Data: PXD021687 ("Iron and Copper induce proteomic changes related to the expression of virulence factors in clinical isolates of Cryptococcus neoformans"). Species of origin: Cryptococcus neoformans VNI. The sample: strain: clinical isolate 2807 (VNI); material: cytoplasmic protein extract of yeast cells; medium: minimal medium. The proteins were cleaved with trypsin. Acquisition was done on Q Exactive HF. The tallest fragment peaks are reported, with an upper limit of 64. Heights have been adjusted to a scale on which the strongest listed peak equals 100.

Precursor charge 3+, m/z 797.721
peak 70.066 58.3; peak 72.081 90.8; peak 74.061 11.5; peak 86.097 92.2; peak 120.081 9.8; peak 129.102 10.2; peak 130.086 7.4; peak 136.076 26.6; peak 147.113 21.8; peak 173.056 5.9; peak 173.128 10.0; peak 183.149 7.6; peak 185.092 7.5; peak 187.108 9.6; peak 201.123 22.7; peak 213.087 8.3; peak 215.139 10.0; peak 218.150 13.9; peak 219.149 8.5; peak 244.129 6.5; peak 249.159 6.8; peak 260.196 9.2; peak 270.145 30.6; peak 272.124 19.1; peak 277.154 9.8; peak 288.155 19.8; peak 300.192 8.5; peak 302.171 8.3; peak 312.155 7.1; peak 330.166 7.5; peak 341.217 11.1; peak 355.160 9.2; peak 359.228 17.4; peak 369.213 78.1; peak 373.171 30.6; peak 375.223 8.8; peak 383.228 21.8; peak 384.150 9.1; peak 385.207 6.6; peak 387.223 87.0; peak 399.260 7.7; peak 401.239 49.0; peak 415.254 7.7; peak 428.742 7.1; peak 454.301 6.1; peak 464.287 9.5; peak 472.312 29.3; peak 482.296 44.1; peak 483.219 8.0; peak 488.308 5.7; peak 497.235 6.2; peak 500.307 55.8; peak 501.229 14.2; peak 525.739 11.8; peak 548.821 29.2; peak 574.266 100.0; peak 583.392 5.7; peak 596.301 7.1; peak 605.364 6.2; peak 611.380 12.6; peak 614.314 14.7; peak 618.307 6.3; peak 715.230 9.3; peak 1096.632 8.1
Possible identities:
#1 GDVTGALSTILTDPPYGDGVDEAK (0.90)
Explained intensity: 49%; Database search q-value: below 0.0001; Taxon: Cryptococcus neoformans; Measured neutral mass: 2390.141 Da
Annotation: {"imm. P": 70.066, "imm. V": 72.081, "y1^2": 74.061, "imm. L/I": 86.097, "y1-H2O": 129.102, "y1-NH3": 130.086, "imm. Y": 136.076, "y1": 147.113, "b2": 173.056, "internal DP-CO": 185.092, "y2-NH3": 201.123, "internal DP": 213.087, "internal TI": 215.139, "y2": 218.150, "a3": 244.129, "b3": 272.124, "internal LST": 302.171, "y3-NH3": 330.166, "b4-H2O": 355.160, "b4": 373.171, "internal LSTI": 415.254, "b6-H2O": 483.219, "b6": 501.229, "y10^2": 525.739, "y11^2": 574.266, "b7-H2O": 596.301, "b7": 614.314, "y6": 618.307}